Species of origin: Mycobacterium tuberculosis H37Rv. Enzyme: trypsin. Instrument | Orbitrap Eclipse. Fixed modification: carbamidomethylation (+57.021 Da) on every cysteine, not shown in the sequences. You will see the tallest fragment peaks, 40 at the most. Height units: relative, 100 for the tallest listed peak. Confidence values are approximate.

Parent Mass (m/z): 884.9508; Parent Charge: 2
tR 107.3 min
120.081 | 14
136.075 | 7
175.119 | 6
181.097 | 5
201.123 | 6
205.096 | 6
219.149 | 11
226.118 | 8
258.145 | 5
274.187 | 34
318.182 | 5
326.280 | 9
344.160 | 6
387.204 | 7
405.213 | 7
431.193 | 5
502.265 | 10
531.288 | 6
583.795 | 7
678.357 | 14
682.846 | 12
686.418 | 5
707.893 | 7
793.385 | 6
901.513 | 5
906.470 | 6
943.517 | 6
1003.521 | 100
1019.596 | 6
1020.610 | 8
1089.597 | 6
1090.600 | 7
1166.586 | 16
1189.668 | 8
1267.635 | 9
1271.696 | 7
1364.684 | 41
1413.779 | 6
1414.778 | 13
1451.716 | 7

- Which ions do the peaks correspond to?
  y1 +R 175.12; y2 +V 274.19; y5 +AAD 531.29; y6 +F 678.36; y7 +D 793.39; y8 +L 906.47; y9 +P 1003.52; y10 +Y 1166.59; y10(2+) 583.80; y11 +T 1267.64; y12 +P 1364.68; y12(2+) 682.85; y13 +S 1451.72; b2 +FG 205.10; b3 +I 318.18; b4 +S 405.21; b5 +P 502.27; b4-H2O 387.20; int. IS 201.12; int. GIS 258.15; immonium F 120.08; immonium Y 136.08

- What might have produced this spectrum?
  FGISPTYPLDFAADVR (99%)